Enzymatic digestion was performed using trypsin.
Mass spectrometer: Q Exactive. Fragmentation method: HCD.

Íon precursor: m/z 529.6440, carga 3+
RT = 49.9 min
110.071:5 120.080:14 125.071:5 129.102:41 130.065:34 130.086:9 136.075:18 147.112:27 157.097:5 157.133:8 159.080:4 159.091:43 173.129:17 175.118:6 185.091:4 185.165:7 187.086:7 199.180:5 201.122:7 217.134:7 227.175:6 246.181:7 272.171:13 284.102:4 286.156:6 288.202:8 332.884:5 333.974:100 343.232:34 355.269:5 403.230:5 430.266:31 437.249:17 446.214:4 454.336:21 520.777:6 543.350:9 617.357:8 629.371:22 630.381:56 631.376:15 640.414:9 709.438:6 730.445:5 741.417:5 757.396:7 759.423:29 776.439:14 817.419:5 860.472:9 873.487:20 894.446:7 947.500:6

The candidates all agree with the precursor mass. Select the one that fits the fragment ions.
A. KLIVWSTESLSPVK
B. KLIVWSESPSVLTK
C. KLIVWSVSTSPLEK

Best fit: A

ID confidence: almost certain, 99%
Assigned peaks:
- 147.112: y1 +K
- 246.181: y2 +V
- 343.232: y3 +P
- 430.266: y4 +S
- 543.350: y5 +L
- 630.381: y6 +S
- 759.423: y7 +E
- 860.472: y8 +T
- 947.500: y9 +S
- 355.269: b3 +KLI
- 454.336: b4 +V
- 640.414: b5 +W
- 129.102: y1-H2O
- 130.086: y1-NH3
- 741.417: y7-H2O
- 709.438: b6-H2O
- 159.091: imm. W